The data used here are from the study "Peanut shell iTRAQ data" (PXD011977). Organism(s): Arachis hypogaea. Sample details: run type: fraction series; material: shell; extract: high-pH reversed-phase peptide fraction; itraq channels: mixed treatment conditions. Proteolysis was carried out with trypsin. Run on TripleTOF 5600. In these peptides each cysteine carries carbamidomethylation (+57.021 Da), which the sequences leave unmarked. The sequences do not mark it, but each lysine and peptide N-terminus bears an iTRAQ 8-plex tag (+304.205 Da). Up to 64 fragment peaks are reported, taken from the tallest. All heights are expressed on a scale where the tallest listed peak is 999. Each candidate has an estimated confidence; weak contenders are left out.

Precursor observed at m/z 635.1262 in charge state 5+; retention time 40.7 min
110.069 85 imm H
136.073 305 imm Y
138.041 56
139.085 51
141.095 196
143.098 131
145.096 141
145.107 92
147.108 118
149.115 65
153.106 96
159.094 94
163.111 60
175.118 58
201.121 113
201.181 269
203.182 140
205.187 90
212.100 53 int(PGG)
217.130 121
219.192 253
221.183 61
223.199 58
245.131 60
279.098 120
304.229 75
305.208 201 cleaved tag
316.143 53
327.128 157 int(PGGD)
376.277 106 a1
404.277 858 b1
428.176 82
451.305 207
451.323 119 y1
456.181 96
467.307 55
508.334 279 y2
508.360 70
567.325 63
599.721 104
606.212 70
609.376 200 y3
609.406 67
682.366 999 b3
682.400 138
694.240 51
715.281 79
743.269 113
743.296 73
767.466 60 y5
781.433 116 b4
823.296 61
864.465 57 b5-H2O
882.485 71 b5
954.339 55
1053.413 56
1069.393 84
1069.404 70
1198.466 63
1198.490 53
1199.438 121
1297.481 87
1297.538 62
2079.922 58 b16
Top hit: VYDVTPFMDDHPGGDEVLLSATGK
Reliability: fairly confident
Modified residues: only the fixed ones | Formula: C127[13C]14H219N33[15N]2O45S | Share of listed intensity explained: 45% | Backbone bonds with an ion: 9 of 23 | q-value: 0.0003 | Organism: Arachis hypogaea | Observed mass: 3170.595 Da